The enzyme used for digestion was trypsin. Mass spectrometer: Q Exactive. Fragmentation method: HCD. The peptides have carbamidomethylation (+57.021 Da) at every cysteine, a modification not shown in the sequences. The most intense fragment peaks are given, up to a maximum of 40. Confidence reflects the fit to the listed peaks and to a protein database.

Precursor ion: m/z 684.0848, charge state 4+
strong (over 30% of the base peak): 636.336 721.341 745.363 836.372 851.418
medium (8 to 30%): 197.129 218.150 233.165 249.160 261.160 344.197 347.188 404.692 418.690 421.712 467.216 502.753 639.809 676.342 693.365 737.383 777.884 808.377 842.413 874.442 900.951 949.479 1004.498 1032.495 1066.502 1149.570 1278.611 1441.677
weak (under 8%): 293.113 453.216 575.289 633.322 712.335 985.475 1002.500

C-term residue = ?
K = lysine.

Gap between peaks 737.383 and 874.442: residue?
Spacing 137.059 -> histidine (H), residue mass 137.059.

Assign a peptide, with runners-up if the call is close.
1) YLRDAGCPVFLYEFQHTPSSFAK (0.99)

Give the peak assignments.
197.129 [int. PV], 218.150 [y2], 233.165 [int. FL-CO], 249.160 [a2], 261.160 [int. FL], 293.113 [int. YE], 344.197 [int. PVF], 418.690 [b7^2+], 467.216 [b8^2+], 575.289 [y10^2+], 633.322 [y16^3+], 636.336 [y6], 639.809 [y11^2+], 676.342 [b6], 712.335 [y12-H2O^2+], 721.341 [y12^2+], 737.383 [y7], 777.884 [y13^2+], 808.377 [a7], 836.372 [b7], 842.413 [y14-H2O^2+], 851.418 [y14^2+], 874.442 [y8], 900.951 [y15^2+], 949.479 [y16^2+], 985.475 [y9-NH3], 1002.500 [y9], 1004.498 [a9], 1032.495 [b9], 1149.570 [y10], 1278.611 [y11], 1441.677 [y12]

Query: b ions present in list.
b6, b7, b8 and b9.

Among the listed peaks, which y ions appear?
y2, y6, y7, y8, y9, y10, y11, y12, y13, y14, y15 and y16.

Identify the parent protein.
Carboxylesterase 3B (Ces3b, Q8VCU1), residues 428 to 450.